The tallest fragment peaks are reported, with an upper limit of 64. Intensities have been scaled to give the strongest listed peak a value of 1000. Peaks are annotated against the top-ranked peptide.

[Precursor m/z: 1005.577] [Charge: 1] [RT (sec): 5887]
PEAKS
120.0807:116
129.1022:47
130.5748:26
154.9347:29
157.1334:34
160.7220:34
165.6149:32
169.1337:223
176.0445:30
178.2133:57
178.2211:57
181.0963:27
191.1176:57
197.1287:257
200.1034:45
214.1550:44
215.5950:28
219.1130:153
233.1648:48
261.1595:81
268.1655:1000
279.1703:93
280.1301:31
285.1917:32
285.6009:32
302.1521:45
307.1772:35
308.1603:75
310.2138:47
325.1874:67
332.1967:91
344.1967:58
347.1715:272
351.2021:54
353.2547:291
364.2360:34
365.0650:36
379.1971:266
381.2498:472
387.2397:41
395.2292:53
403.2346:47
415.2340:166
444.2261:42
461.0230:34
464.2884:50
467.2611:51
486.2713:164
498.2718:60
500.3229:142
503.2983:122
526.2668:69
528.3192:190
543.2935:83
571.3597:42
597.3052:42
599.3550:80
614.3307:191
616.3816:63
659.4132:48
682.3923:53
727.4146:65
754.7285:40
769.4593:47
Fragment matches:
347.1715	b3
614.3307	b6
219.1130	b2
120.0807	immonium F
279.1703	y2
543.2935	b5
261.1595	y2-H2O
526.2668	b5-NH3
727.4146	b7
191.1176	a2
659.4132	y6
444.2261	b4
597.3052	b6-NH3
Sequence: FAQPVAIFL [confident]
Modifications: none | Calculated monoisotopic mass: 1004.5695 Da | Share of listed intensity explained: 20% | Backbone bonds with an ion: 6 of 8 | From protein: Liver carboxylesterase 1 (CES1, P23141) | Position in protein: 43-51 | Organism: Homo sapiens | Neutral mass: 1004.570 Da | Residues whose order the peaks leave open: F1-A2, F8-L9

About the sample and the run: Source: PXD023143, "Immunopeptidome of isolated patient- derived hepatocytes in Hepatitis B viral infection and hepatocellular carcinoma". Sample: Homo sapiens. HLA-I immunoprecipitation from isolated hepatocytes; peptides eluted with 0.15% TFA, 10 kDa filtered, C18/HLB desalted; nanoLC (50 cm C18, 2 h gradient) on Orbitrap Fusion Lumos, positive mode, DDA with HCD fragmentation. Experimental condition: extract: HLA-I bound peptides (immunoprecipitation). Protease digestion: not performed. Recorded with HCD fragmentation (instrument: Orbitrap Fusion Lumos).